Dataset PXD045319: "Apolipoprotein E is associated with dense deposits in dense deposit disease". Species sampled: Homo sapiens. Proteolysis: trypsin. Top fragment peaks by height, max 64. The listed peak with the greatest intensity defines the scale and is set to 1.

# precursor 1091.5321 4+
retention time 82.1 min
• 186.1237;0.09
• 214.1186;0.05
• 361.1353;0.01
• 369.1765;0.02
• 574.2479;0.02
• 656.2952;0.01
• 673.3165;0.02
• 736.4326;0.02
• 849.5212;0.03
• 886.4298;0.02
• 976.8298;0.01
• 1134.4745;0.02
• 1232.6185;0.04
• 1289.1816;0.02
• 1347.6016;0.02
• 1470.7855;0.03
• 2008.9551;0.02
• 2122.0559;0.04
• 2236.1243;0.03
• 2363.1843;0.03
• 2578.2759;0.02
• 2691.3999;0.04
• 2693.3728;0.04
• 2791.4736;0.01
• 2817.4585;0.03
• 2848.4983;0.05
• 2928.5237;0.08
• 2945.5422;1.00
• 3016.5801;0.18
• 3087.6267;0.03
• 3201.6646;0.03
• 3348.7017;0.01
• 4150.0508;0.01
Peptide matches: {"NVSTGDVNVEM[Oxidation]NAAPGVDLTQLLNNMRSQYEQLAEQNRK": "90%"}
Molecular formula: C180H296N56O66S2
Monoisotopic mass: 4362.0969 Da
Error: +0.6 ppm
Explained intensity: 79%
Cleavages seen: 13 of 38
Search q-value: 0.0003
Species: Homo sapiens
Measured neutral mass: 4362.099 Da
Peak labels: a2 (186.1237), b2 (214.1186), int STGD (361.1353), int PGVD (369.1765), b6 (574.2479), b7-NH3 (656.2952), b7 (673.3165), b9 (886.4298), y20^2 (1232.6185), y21^2 (1289.1816), b13 (1347.6016), y16 (2008.9551), y17 (2122.0559), y19 (2363.1843), y25 (2945.5422), y26 (3016.5801), y28 (3201.6646), y29 (3348.7017), y37 (4150.0508)